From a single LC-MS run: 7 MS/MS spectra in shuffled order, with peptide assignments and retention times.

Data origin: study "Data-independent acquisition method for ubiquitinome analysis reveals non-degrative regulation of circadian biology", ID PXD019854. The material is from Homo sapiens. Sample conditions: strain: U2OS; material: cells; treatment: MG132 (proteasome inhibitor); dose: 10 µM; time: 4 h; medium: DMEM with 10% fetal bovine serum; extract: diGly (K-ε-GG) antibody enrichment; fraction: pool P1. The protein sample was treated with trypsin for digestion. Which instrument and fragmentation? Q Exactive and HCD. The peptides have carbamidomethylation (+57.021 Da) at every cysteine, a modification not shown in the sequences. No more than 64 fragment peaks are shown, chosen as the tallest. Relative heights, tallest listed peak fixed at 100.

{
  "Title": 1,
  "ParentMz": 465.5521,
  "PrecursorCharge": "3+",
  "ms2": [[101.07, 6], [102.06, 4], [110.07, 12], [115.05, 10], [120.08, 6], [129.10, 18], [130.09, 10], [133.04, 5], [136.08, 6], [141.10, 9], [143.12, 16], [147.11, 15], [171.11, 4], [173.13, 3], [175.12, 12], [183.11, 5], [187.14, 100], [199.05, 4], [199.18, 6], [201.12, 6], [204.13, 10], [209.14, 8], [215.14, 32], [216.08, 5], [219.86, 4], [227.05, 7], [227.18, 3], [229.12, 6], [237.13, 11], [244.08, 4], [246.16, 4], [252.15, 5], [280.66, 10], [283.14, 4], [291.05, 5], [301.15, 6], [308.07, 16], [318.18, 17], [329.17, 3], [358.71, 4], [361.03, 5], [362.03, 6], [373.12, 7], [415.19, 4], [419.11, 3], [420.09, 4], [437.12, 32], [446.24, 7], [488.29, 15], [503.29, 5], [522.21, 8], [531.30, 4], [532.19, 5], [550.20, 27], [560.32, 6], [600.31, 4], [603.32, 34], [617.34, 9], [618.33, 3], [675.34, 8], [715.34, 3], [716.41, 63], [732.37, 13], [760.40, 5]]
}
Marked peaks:
| m/z | ion |
|---|---|
| 147.11 | y1 +K |
| 204.13 | y2 +G |
| 318.18 | y3 +N |
| 560.32 | y4 +K[GG] |
| 280.66 | y4(2+) |
| 617.34 | y5 +G |
| 732.37 | y6 +D |
| 308.07 | b2 +CM[Oxidation] |
| 437.12 | b3 +E |
| 550.20 | b4 +L |
| 129.10 | y1-H2O |
| 130.09 | y1-NH3 |
| 301.15 | y3-NH3 |
| 600.31 | y5-NH3 |
| 715.34 | y6-NH3 |
| 244.08 | b2-CH4SO |
| 373.12 | b3-CH4SO |
| 419.11 | b3-H2O |
| 532.19 | b4-H2O |
| 133.04 | a1 |
| 522.21 | a4 |
| 415.19 | internal DGK[GG] |
| 102.06 | E immonium |
Proposed sequence: CM[Oxidation]ELLDGK[GG]NGK - 99%
Elution time: 22.9 minutes

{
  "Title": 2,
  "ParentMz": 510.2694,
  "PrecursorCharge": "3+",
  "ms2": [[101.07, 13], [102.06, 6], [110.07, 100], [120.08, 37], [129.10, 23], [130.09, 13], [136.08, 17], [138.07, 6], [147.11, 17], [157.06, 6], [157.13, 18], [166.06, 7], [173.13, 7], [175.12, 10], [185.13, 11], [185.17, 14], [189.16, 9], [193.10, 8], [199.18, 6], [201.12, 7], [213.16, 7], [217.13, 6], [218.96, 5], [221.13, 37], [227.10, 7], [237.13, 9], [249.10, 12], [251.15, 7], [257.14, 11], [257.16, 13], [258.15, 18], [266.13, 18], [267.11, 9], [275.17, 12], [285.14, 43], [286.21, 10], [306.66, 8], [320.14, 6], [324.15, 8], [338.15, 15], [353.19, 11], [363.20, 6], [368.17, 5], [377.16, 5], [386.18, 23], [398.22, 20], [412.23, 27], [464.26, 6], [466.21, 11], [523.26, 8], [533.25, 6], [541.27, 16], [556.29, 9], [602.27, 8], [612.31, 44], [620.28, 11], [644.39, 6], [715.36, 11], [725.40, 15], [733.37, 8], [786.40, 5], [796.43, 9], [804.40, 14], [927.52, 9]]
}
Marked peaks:
| m/z | ion |
|---|---|
| 147.11 | y1 +K |
| 275.17 | y2 +Q |
| 412.23 | y3 +H |
| 541.27 | y4 +E |
| 612.31 | y5 +A |
| 306.66 | y5(2+) |
| 725.40 | y6 +L |
| 363.20 | y6(2+) |
| 796.43 | y7 +A |
| 386.18 | b3 +TFH |
| 533.25 | b4 +F |
| 620.28 | b5 +S |
| 733.37 | b6 +L |
| 804.40 | b7 +A |
| 129.10 | y1-H2O |
| 130.09 | y1-NH3 |
| 257.16 | y2-H2O |
| 258.15 | y2-NH3 |
| 523.26 | y4-H2O |
| 368.17 | b3-H2O |
| 602.27 | b5-H2O |
| 715.36 | b6-H2O |
| 786.40 | b7-H2O |
| 221.13 | a2 |
| 157.13 | internal LA-CO |
| 173.13 | internal SL-CO |
| 185.13 | internal LA |
| 201.12 | internal SL |
| 249.10 | internal EH-H2O |
| 257.14 | internal FH-CO |
| 266.13 | internal HQ |
| 267.11 | internal EH |
| 285.14 | internal FH |
| 320.14 | internal AEH-H2O |
| 338.15 | internal AEH |
| 466.21 | internal AEHQ |
| 101.07 | Q immonium |
| 102.06 | E immonium |
| 110.07 | H immonium |
| 120.08 | F immonium |
Proposed sequence: TFHFSLALAEHQK - 99%
Elution time: 70.8 minutes

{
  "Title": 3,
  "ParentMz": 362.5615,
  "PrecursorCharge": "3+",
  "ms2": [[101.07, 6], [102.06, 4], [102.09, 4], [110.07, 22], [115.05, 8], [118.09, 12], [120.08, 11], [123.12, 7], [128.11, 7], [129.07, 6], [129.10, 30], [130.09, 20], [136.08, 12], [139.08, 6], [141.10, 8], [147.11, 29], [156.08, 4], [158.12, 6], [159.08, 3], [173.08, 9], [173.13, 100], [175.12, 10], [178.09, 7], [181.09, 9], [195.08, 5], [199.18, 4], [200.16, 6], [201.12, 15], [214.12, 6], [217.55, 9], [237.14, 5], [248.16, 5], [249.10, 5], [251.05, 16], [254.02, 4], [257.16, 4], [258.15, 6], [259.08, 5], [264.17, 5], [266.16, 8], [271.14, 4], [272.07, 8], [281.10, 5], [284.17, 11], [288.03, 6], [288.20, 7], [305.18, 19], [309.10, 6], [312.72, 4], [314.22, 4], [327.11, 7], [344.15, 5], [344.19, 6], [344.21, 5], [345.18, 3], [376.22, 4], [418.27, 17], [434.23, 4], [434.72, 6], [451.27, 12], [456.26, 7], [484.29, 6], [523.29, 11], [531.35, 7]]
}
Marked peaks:
| m/z | ion |
|---|---|
| 147.11 | y1 +K |
| 248.16 | y2 +T |
| 305.18 | y3 +G |
| 418.27 | y4 +I |
| 531.35 | y5 +I |
| 214.12 | b2 +VN |
| 456.26 | b3 +K[GG] |
| 129.10 | y1-H2O |
| 130.09 | y1-NH3 |
| 201.12 | y4-NH3(2+) |
Proposed sequence: VNK[GG]VIIGTK - 99%
Elution time: 29.2 minutes

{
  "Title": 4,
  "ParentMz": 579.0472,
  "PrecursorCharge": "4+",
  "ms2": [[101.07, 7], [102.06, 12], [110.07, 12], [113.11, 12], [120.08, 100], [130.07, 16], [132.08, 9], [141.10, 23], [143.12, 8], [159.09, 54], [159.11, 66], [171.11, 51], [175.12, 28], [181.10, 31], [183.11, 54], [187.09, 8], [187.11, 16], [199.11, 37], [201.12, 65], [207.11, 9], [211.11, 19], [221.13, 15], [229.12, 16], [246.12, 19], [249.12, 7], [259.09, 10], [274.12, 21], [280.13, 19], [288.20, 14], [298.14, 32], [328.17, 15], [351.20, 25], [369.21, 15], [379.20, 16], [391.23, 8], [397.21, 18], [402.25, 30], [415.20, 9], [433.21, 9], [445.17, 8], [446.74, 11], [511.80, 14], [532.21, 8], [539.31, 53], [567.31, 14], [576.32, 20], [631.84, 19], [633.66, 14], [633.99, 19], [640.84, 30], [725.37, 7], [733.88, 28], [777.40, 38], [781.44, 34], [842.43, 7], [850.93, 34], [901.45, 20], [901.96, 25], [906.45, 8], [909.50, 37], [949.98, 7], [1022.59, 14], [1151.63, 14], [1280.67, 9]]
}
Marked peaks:
| m/z | ion |
|---|---|
| 175.12 | y1 +R |
| 288.20 | y2 +L |
| 402.25 | y3 +N |
| 539.31 | y4 +H |
| 781.44 | y5 +K[GG] |
| 391.23 | y5(2+) |
| 909.50 | y6 +Q |
| 1022.59 | y7 +I |
| 511.80 | y7(2+) |
| 1151.63 | y8 +E |
| 576.32 | y8(2+) |
| 1280.67 | y9 +E |
| 640.84 | y9(2+) |
| 733.88 | y10(2+) +W |
| 777.40 | y11(2+) +S |
| 850.93 | y12(2+) +F |
| 901.45 | y13(2+) +T |
| 949.98 | y14(2+) +P |
| 633.66 | y14(3+) |
| 229.12 | b2 +EV |
| 446.74 | y6-NH3(2+) |
| 567.31 | y8-H2O(2+) |
| 631.84 | y9-H2O(2+) |
| 725.37 | y10-NH3(2+) |
| 842.43 | y12-NH3(2+) |
| 211.11 | b2-H2O |
| 298.14 | b3-H2O |
| 397.21 | b4-H2O |
| 102.06 | a1 |
| 201.12 | a2 |
| 159.11 | internal VS-CO |
| 171.11 | internal PT-CO |
| 181.10 | internal PT-H2O |
| 187.11 | internal VS |
| 199.11 | internal PT |
| 221.13 | internal TF-CO |
| 246.12 | internal SW-CO |
| 249.12 | internal TF |
| 259.09 | internal EE |
| 274.12 | internal SW |
| 433.21 | internal PTFS |
| 445.17 | internal WEE |
| 532.21 | internal SWEE |
| 101.07 | Q immonium |
| 110.07 | H immonium |
| 120.08 | F immonium |
| 159.09 | W immonium |
| 633.99 | y14(3+)+i |
| 901.96 | y13(2+)+i |
Proposed sequence: EVSVPTFSWEEIQK[GG]HNLR - 99%
Elution time: 75.3 minutes

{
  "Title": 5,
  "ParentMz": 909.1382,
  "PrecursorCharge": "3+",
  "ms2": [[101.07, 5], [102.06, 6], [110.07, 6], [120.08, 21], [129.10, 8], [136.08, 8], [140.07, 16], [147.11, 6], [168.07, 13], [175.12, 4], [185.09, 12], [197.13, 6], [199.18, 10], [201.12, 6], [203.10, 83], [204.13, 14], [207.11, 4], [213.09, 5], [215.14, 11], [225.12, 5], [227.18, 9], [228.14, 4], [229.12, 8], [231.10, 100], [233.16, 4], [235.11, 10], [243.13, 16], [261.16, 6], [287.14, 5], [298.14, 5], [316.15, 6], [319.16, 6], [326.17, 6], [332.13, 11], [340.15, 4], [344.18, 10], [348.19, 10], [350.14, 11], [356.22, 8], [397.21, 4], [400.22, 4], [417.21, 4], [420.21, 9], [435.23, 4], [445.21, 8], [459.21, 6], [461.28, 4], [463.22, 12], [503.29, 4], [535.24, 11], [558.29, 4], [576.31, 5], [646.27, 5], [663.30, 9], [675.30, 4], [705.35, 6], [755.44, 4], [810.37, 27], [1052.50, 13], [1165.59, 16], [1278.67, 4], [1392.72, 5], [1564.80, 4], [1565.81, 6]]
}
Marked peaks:
| m/z | ion |
|---|---|
| 147.11 | y1 +K |
| 204.13 | y2 +G |
| 319.16 | y3 +D |
| 420.21 | y4 +T |
| 535.24 | y5 +D |
| 663.30 | y6 +Q |
| 810.37 | y7 +F |
| 1052.50 | y8 +K[GG] |
| 1165.59 | y9 +L |
| 1278.67 | y10 +I |
| 1392.72 | y11 +N |
| 1564.80 | y13 +TA |
| 231.10 | b2 +TE |
| 344.18 | b3 +L |
| 459.21 | b4 +D |
| 129.10 | y1-H2O |
| 646.27 | y6-NH3 |
| 213.09 | b2-H2O |
| 326.17 | b3-H2O |
| 675.30 | b6-H2O |
| 203.10 | a2 |
| 197.13 | internal IT-H2O |
| 199.18 | internal LI-CO |
| 201.12 | internal LD-CO |
| 207.11 | internal SF-CO |
| 215.14 | internal IT |
| 225.12 | internal EL-H2O |
| 227.18 | internal LI |
| 228.14 | internal NI |
| 229.12 | internal LD |
| 233.16 | internal FL-CO |
| 235.11 | internal SF |
| 243.13 | internal EL |
| 261.16 | internal FL |
| 287.14 | internal TAN |
| 298.14 | internal LDS-H2O |
| 316.15 | internal LDS |
| 332.13 | internal DSF-H2O |
| 348.19 | internal SFL |
| 350.14 | internal DSF |
| 356.22 | internal LIE |
| 400.22 | internal ITAN |
| 461.28 | internal SFLI |
| 463.22 | internal LDSF |
| 503.29 | internal FLIE |
| 101.07 | Q immonium |
| 102.06 | E immonium |
| 120.08 | F immonium |
| 1565.81 | y13+i |
Proposed sequence: TELDSFLIEITANILK[GG]FQDTDGK - 99%
Elution time: 111.5 minutes

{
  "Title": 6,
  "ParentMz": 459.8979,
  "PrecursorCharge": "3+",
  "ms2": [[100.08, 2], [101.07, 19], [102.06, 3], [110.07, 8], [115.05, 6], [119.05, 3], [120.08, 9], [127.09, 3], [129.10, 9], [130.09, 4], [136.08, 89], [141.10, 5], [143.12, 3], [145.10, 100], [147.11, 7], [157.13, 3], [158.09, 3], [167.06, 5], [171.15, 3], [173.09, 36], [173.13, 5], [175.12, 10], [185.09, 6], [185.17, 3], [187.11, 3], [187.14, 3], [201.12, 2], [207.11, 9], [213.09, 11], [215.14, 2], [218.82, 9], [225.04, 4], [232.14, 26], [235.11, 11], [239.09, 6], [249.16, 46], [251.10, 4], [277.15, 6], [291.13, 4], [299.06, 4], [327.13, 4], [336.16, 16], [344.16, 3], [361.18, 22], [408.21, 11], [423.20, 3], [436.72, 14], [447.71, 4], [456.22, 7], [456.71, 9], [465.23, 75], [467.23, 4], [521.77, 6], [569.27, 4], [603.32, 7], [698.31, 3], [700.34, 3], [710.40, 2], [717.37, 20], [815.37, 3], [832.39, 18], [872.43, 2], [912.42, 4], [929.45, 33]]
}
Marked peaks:
| m/z | ion |
|---|---|
| 175.12 | y1 +R |
| 232.14 | y2 +G |
| 361.18 | y3 +E |
| 603.32 | y4 +K[GG] |
| 717.37 | y5 +N |
| 832.39 | y6 +D |
| 929.45 | y7 +P |
| 465.23 | y7(2+) |
| 521.77 | y8(2+) +L |
| 173.09 | b2 +TA |
| 336.16 | b3 +Y |
| 158.09 | y1-NH3 |
| 344.16 | y3-NH3 |
| 700.34 | y5-NH3 |
| 815.37 | y6-NH3 |
| 912.42 | y7-NH3 |
| 456.22 | y7-H2O(2+) |
| 456.71 | y7-NH3(2+) |
| 145.10 | a2 |
| 185.09 | internal PD-CO |
| 207.11 | internal AY-CO |
| 213.09 | internal PD |
| 235.11 | internal AY |
| 249.16 | internal YL-CO |
| 277.15 | internal YL |
| 327.13 | internal PDN |
| 569.27 | internal PDNK[GG] |
| 698.31 | internal PDNK[GG]E |
| 102.06 | E immonium |
| 136.08 | Y immonium |
Proposed sequence: TAYLPDNK[GG]EGR - 99%
Elution time: 26.2 minutes

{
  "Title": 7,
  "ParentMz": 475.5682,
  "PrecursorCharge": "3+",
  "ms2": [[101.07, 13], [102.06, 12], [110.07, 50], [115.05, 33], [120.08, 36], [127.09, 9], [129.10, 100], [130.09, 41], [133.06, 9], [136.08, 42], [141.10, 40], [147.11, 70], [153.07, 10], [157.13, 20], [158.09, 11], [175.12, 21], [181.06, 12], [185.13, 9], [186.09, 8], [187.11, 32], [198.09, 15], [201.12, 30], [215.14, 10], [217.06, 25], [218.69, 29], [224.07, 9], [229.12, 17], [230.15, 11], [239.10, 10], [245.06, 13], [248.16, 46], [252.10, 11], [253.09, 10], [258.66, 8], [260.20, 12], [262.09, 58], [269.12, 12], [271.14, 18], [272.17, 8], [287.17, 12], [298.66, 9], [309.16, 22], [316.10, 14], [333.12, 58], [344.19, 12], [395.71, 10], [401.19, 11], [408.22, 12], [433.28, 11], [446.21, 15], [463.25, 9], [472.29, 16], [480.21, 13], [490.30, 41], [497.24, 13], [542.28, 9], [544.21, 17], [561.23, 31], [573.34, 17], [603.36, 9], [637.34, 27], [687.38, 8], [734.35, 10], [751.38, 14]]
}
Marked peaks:
| m/z | ion |
|---|---|
| 147.11 | y1 +K |
| 248.16 | y2 +T |
| 490.30 | y3 +K[GG] |
| 637.34 | y4 +M[Oxidation] |
| 751.38 | y5 +N |
| 262.09 | b2 +M[Oxidation]N |
| 333.12 | b3 +A |
| 446.21 | b4 +L |
| 561.23 | b5 +D |
| 129.10 | y1-H2O |
| 130.09 | y1-NH3 |
| 230.15 | y2-H2O |
| 472.29 | y3-H2O |
| 573.34 | y4-CH4SO |
| 687.38 | y5-CH4SO |
| 734.35 | y5-NH3 |
| 198.09 | b2-CH4SO |
| 245.06 | b2-NH3 |
| 269.12 | b3-CH4SO |
| 316.10 | b3-NH3 |
| 497.24 | b5-CH4SO |
| 544.21 | b5-NH3 |
Proposed sequence: M[Oxidation]NALDLNM[Oxidation]K[GG]TK - 99%
Elution time: 28.6 minutes